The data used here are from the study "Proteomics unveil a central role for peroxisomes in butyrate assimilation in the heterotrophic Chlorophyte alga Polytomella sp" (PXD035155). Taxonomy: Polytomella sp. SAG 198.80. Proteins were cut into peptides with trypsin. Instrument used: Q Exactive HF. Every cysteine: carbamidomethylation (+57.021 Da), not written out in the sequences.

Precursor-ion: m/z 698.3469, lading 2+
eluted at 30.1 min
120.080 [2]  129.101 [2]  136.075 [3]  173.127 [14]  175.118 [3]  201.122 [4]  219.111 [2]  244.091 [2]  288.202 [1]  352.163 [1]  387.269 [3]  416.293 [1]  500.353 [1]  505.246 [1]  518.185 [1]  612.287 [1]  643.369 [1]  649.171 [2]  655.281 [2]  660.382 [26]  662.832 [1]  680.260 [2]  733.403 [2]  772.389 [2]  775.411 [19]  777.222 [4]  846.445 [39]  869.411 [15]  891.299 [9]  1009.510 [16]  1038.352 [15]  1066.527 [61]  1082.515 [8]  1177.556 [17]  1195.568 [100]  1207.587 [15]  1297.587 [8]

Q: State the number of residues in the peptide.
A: It contains 12 residues.

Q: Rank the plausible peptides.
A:
- TVEGYADCIVLR - 99%

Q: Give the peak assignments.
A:
mz,ion
136.08,immonium Y
173.13,a2
175.12,y1
201.12,b2
288.20,y2
387.27,y3
500.35,y4
660.38,y5
775.41,y6
846.45,y7
1009.51,y8
1066.53,y9
1177.56,y10-H2O
1195.57,y10

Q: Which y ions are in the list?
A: y1, y2, y3, y4, y5, y6, y7, y8, y9 and y10.

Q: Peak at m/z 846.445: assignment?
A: m/z: 846.445 | Ion: y7 | Description: the last 7 residues (ADCIVLR), charge 1+

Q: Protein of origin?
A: aspartate carbamoyltransferase (PPAR00522_LOCUS6711, A0A7S0YB25, Polytomella parva), residues 144 to 155.